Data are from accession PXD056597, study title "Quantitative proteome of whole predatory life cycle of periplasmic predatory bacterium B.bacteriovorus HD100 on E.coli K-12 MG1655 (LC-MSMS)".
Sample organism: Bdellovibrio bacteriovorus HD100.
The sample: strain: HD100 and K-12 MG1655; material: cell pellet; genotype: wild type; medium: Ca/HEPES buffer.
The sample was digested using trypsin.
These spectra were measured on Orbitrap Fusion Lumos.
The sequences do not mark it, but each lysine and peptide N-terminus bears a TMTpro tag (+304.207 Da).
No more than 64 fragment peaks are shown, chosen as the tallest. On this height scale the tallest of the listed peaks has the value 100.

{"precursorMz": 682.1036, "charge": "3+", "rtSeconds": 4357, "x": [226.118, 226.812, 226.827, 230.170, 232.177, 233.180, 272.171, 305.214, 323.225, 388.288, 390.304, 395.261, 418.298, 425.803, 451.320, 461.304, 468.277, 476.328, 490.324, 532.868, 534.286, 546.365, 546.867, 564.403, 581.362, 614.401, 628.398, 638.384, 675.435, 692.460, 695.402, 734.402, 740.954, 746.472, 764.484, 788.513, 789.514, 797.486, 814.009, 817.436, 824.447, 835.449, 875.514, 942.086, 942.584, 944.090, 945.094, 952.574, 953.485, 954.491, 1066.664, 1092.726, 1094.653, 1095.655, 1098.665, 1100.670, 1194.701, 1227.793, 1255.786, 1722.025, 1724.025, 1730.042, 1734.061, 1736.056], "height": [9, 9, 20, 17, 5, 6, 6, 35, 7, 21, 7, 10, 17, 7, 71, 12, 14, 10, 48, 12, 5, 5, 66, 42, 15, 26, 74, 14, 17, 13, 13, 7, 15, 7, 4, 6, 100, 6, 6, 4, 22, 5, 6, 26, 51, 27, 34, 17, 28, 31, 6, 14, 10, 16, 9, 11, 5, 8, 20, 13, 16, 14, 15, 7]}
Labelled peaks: 451.320 (y1 +K), 564.403 (y2 +L), 692.460 (y3 +Q), 789.514 (y4 +P), 395.261 (y4++), 952.574 (y5 +Y), 1194.701 (y7 +EL), 814.009 (y8++ +K), 418.298 (b1 +L), 425.803 (b2++ +K), 490.324 (b3++ +E), 1092.726 (b4 +L), 546.867 (b4++), 1255.786 (b5 +Y), 628.398 (b5++), 740.954 (b7++ +PQ), 675.435 (y3-NH3), 468.277 (y5-NH3++), 390.304 (a1), 1227.793 (a5), 226.118 (internal-PQ), 305.214 (intact tag)
Interpretation: LKELYPQLK
Posterior probability: 0.99
Could also be: none
Mods: only the fixed ones | Monoisotopic mass: 2043.2914 Da | Share of listed intensity explained: 51% | Backbone bonds with an ion: 8 of 8 | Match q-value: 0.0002 | Neutral mass: 2043.289 Da | Stretches of unproven order: none